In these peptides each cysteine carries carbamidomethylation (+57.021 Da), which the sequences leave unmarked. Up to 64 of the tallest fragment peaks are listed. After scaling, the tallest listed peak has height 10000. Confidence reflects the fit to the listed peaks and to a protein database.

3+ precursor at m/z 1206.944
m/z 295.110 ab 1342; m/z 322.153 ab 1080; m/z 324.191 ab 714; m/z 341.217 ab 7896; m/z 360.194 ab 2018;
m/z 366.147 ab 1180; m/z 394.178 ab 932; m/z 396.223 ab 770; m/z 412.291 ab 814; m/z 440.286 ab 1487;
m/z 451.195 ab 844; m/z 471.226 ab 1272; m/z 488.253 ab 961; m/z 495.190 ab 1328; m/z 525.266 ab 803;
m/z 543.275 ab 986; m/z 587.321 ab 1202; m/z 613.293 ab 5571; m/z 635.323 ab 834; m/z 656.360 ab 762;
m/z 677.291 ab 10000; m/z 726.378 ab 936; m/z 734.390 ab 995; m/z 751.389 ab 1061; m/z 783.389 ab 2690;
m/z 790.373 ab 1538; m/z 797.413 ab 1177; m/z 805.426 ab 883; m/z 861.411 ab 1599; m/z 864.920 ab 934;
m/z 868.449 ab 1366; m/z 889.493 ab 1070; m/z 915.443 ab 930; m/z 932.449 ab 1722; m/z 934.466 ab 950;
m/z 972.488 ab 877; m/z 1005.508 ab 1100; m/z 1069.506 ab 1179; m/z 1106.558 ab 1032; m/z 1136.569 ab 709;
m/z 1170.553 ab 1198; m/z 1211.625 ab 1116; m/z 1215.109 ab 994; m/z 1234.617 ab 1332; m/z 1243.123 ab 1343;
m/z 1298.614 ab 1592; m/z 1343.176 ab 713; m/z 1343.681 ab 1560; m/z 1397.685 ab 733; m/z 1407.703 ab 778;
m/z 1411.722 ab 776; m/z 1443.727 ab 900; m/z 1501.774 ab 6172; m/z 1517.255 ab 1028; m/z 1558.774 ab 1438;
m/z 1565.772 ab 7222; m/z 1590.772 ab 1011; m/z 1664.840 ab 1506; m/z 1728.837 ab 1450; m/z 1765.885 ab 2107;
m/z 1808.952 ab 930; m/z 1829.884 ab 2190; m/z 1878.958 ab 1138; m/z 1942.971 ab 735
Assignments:
322.153	y2
451.195	y3
677.291	y5
790.373	y6
861.411	y7
932.449	y8
1069.506	y9
1170.553	y10
1298.614	y11
1397.685	y12
1565.772	y14
783.389	y14²⁺
1728.837	y15
864.920	y15²⁺
1829.884	y16
915.443	y16²⁺
1942.971	y17
1136.569	y20²⁺
1243.123	y23²⁺
1343.176	y25²⁺
1407.703	y26²⁺
341.217	b3
440.286	b4
587.321	b5
734.390	b6
805.426	b7
934.466	b8
613.293	y5-CH4SO
726.378	y6-CH4SO
797.413	y7-CH4SO
868.449	y8-CH4SO
1005.508	y9-CH4SO
1106.558	y10-CH4SO
1501.774	y14-CH4SO
751.389	y14-CH4SO²⁺
1664.840	y15-CH4SO
1765.885	y16-CH4SO
1878.958	y17-CH4SO
1234.617	y23-NH3²⁺
324.191	b3-NH3
412.291	a4
295.110	int M(+15.99)F
360.194	int LVM(+15.99)
366.147	int M(+15.99)FA
394.178	int VM(+15.99)F
396.223	int PAVQ
488.253	int QLVM(+15.99)
495.190	int M(+15.99)FAE
1343.681	y25²⁺ M+1
Proposed peptides:
1. VQLVM(+15.99)FAESLGGVESLITYPAVQTHAAIPEEM(+15.99)R (confidence 99%)
PTMs: oxidation on M5 and oxidation on M32; Calculated mass: 3617.8110 Da; Intensity explained: 86%; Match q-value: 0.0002; Protein: Cys/Met metabolism pyridoxal-phosphate-dependent protein (Cthe_2799, A3DJ69); Residues: 323-355; Organism: Acetivibrio thermocellus; Stretches of unproven order: V1-L3, S9-L10, G11-V13, E14-L16, P20-A21, P29-E30, M32-R33

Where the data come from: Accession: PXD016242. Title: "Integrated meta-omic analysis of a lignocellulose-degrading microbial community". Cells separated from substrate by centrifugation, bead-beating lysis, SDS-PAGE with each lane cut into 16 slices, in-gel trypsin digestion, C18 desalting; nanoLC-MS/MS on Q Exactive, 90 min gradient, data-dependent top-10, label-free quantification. Sample conditions: organism: SEM1b microbial consortium (Ruminiclostridium thermocellum, Coprothermobacter proteolyticus, Methanothermobacter thermautotrophicus and others); material: cells from culture; medium: spruce cellulose medium; time: 18 h. The protease used was trypsin. Fragmentation by HCD; spectra measured on Q Exactive.